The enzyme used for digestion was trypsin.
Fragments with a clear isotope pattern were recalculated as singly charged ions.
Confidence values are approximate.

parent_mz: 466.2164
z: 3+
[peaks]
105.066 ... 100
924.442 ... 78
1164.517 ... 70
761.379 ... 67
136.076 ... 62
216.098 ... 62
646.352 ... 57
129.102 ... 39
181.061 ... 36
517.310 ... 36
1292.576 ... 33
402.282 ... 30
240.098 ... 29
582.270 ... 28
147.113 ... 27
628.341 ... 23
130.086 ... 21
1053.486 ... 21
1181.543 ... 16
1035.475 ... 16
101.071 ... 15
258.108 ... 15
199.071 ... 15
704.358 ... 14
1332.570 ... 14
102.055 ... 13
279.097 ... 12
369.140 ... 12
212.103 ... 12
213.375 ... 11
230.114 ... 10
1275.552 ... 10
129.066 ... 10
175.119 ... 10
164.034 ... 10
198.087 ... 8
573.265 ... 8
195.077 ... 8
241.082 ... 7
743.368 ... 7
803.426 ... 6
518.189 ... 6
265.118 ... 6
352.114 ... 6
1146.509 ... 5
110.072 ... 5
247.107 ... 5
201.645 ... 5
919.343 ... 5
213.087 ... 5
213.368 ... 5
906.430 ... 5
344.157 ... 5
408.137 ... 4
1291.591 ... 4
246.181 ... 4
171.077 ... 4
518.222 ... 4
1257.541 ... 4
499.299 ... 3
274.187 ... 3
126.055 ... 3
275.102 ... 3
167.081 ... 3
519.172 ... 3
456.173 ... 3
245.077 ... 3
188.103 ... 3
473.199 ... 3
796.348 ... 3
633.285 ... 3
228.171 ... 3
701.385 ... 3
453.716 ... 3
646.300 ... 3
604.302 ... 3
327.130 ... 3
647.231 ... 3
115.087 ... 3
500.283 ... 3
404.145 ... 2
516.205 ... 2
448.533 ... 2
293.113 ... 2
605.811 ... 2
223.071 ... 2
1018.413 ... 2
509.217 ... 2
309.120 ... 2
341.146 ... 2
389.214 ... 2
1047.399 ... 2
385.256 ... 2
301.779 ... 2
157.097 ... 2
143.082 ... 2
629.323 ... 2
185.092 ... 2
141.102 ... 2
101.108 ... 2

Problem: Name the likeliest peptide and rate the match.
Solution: SQQEYDEDRVK (99%)

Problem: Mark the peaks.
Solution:
ion	m/z
imm(Q)	101.071
imm(K)	101.108
imm(E)	102.055
y1-H2O	129.102
y1-NH3	130.086
imm(Y)	136.076
y1	147.113
a2	188.103
b2-H2O	198.087
b2-NH3	199.071
y3++	201.645
b2	216.098
y2-H2O	228.171
int QE-CO	230.114
int QE-H2O	240.098
int DE	245.077
y2	246.181
int QE	258.108
int EY-CO	265.118
int EY-H2O	275.102
int YD	279.097
int EY	293.113
b3-NH3	327.130
b3	344.157
y3-NH3	385.256
y3	402.282
int EYD	408.137
y7-H2O++	453.716
b4-NH3	456.173
b4	473.199
y4-H2O	499.299
y4-NH3	500.283
int DEDR	516.205
y4	517.310
y9-H2O++	582.270
y5-H2O	628.341
y5-NH3	629.323
y10-H2O++	646.300
y5	646.352
y6-H2O	743.368
y6	761.379
y7-H2O	906.430
y7	924.442
y8-H2O	1035.475
y8	1053.486
y9-NH3	1164.517
y9	1181.543
y10-H2O	1291.591
y10-NH3	1292.576

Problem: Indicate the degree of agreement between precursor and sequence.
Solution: Theoretical m/z = 466.2162, thus error = +0.5 ppm.

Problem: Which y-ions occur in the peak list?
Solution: y1, y2, y3, y4, y5, y6, y7, y8 and y9.

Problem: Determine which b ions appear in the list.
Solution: b2, b3 and b4.

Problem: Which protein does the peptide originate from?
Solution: peptidylprolyl isomerase (LOC104227984, A0A1U7WWP6, Nicotiana sylvestris), residues 503 to 513; the same sequence is also encoded elsewhere (other genes: 2).